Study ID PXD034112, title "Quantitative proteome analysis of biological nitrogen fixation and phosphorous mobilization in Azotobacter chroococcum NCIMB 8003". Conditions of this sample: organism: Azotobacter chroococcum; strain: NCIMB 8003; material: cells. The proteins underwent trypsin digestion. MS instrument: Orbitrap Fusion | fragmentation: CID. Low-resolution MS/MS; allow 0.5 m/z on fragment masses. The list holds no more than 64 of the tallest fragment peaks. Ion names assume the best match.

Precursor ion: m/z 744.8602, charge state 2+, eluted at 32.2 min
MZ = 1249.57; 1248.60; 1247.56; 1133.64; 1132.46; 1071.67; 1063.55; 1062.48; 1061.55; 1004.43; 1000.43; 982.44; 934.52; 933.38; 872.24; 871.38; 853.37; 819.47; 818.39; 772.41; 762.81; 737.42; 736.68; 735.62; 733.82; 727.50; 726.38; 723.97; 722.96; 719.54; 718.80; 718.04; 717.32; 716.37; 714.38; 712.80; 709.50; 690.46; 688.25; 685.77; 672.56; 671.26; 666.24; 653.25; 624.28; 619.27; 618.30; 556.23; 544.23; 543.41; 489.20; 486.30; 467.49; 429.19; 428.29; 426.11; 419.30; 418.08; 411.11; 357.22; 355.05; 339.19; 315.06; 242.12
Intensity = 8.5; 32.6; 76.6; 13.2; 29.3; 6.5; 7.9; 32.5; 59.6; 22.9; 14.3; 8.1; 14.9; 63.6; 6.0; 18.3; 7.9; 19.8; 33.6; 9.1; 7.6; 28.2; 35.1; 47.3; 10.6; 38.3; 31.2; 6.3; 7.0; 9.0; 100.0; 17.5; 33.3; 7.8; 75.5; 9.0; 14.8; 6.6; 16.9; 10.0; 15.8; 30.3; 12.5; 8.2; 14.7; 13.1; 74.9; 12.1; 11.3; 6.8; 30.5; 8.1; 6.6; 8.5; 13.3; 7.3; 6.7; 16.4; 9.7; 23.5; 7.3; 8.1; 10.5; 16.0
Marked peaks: y3 = 418.08, y4 = 489.20, y5 = 618.30, y6 = 717.32, y7 = 818.39, y8 = 933.38, y9 = 1004.43, y10 = 1061.55, y11 = 1132.46, y12 = 1247.56, y12^2 = 624.28, y13^2 = 688.25, b2 = 242.12, b3 = 357.22, b4 = 428.29, b6 = 556.23, b7 = 671.26, b8 = 772.41, b9 = 871.38, b10 = 1000.43, b3-18 = 339.19, b4-17 = 411.11, b7-18 = 653.25, b9-18 = 853.37, b10-18 = 982.44, precursor-18^2 = 735.62, y5 M+1 = 619.27, y7 M+1 = 819.47, b9 M+1 = 872.24, y8 M+1 = 934.52, y10 M+1 = 1062.48, y11 M+1 = 1133.64, y12 M+1 = 1248.60
Sequence: LQDAGADTVEANER, probability 99%
Mods: none
Molecular formula: C59H97N19O26
Calculated monoisotopic mass: 1487.6852 Da
Error: +13.9 ppm
Cleavages seen: 11 of 13
Stretches of unproven order: N12-R14